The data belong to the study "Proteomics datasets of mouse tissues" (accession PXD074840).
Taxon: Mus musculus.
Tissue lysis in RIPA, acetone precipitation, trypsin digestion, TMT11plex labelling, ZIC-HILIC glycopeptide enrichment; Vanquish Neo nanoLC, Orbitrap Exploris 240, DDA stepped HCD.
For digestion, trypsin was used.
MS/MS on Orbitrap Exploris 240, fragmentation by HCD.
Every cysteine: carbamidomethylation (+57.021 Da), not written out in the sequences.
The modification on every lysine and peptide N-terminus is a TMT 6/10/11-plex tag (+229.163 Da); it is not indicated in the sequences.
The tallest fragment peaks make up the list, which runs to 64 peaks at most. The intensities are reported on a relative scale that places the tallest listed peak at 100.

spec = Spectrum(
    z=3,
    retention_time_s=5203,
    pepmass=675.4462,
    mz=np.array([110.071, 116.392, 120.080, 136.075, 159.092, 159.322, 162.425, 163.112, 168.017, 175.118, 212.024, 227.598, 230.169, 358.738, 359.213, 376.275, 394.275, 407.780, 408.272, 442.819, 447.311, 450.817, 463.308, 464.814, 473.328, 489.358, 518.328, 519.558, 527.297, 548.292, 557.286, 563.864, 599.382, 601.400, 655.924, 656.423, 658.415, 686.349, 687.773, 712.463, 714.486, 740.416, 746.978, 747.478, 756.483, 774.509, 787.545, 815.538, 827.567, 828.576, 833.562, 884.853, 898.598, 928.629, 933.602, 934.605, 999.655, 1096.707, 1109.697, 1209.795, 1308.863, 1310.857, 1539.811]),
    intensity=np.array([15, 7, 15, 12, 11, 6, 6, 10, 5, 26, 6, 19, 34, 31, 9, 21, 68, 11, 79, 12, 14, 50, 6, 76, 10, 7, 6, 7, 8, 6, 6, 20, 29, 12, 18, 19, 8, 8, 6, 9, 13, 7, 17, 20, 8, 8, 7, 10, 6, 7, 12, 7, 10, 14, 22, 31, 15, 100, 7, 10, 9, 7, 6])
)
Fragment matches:
m/z 175.118: y(1)
m/z 601.400: y(5)
m/z 714.486: y(6)
m/z 827.567: y(7)
m/z 898.598: y(8)
m/z 999.655: y(9)
m/z 1096.707: y(10)
m/z 1209.795: y(11)
m/z 1308.863: y(12)
m/z 833.562: y(13)++
m/z 359.213: b(1)
m/z 358.738: b(2)++
m/z 815.538: b(3)
m/z 408.272: b(3)++
m/z 928.629: b(4)
m/z 464.814: b(4)++
m/z 563.864: b(6)++
m/z 599.382: b(7)++
m/z 655.924: b(8)++
m/z 712.463: b(9)++
m/z 1109.697: b(6)-NH3
m/z 746.978: b(10)-H2O++
m/z 787.545: a(3)
m/z 230.169: whole tag
m/z 656.423: b(8)++ isotope
m/z 747.478: b(10)-H2O++ isotope
Ranking:
* EKVIPTALLSLLLR: 0.99
Modified residues: only the fixed ones; Theoretical neutral mass: 2023.3175 Da; Share of listed intensity explained: 57%; Bond coverage: 10 of 13; Source protein: Glucokinase regulatory protein (Gckr, Q91X44); Taxon: Mus musculus